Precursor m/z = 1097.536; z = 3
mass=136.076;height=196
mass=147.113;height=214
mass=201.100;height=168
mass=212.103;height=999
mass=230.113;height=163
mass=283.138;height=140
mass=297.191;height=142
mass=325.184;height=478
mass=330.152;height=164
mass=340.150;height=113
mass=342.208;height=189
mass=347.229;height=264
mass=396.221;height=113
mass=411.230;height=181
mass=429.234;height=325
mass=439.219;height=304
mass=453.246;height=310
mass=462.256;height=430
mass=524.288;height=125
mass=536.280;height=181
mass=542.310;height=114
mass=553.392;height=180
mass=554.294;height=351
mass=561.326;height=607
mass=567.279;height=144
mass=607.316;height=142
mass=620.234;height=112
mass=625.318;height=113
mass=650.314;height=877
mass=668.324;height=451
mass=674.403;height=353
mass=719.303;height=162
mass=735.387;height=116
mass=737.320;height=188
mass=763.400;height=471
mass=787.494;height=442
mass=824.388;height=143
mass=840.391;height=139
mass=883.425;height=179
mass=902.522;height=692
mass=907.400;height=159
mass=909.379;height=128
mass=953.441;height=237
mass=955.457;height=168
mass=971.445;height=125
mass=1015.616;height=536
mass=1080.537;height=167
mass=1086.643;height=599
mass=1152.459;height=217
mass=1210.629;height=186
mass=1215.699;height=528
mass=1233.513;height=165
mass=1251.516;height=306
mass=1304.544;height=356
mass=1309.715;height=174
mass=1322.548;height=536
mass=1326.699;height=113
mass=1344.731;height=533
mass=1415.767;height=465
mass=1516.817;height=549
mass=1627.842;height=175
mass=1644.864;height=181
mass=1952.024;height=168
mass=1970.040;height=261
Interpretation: YGSSAGN(+0.98)VGDEGGVAPNIQTAEEALDLIVDSIK
Confidence in the match: good, 85%
Competing matches: none
PTMs: deamidation on N7
Elemental formula: C140H224N36O55
Intensity explained: 60%
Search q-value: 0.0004
Peak labels:
mass=136.076;height=196 [imm Y]
mass=147.113;height=214 [y1]
mass=201.100;height=168 [?]
mass=212.103;height=999 [int PN]
mass=230.113;height=163 [int QT]
mass=283.138;height=140 [?]
mass=297.191;height=142 [?]
mass=325.184;height=478 [?]
mass=330.152;height=164 [?]
mass=340.150;height=113 [?]
mass=342.208;height=189 [?]
mass=347.229;height=264 [y3]
mass=396.221;height=113 [?]
mass=411.230;height=181 [?]
mass=429.234;height=325 [?]
mass=439.219;height=304 [?]
mass=453.246;height=310 [int PNIQ]
mass=462.256;height=430 [y4]
mass=524.288;height=125 [?]
mass=536.280;height=181 [?]
mass=542.310;height=114 [?]
mass=553.392;height=180 [?]
mass=554.294;height=351 [int PNIQT]
mass=561.326;height=607 [y5]
mass=567.279;height=144 [?]
mass=607.316;height=142 [?]
mass=620.234;height=112 [b7-H2O]
mass=625.318;height=113 [?]
mass=650.314;height=877 [?]
mass=668.324;height=451 [?]
mass=674.403;height=353 [y6]
mass=719.303;height=162 [b8-H2O]
mass=735.387;height=116 [?]
mass=737.320;height=188 [b8]
mass=763.400;height=471 [?]
mass=787.494;height=442 [y7]
mass=824.388;height=143 [?]
mass=840.391;height=139 [?]
mass=883.425;height=179 [?]
mass=902.522;height=692 [y8]
mass=907.400;height=159 [?]
mass=909.379;height=128 [?]
mass=953.441;height=237 [?]
mass=955.457;height=168 [?]
mass=971.445;height=125 [?]
mass=1015.616;height=536 [y9]
mass=1080.537;height=167 [?]
mass=1086.643;height=599 [y10]
mass=1152.459;height=217 [b13]
mass=1210.629;height=186 [?]
mass=1215.699;height=528 [y11]
mass=1233.513;height=165 [b14-H2O]
mass=1251.516;height=306 [b14]
mass=1304.544;height=356 [b15-H2O]
mass=1309.715;height=174 [?]
mass=1322.548;height=536 [b15]
mass=1326.699;height=113 [y12-H2O]
mass=1344.731;height=533 [y12]
mass=1415.767;height=465 [y13]
mass=1516.817;height=549 [y14]
mass=1627.842;height=175 [y15-NH3]
mass=1644.864;height=181 [y15]
mass=1952.024;height=168 [y18-NH3]
mass=1970.040;height=261 [?]

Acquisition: Digested with trypsin.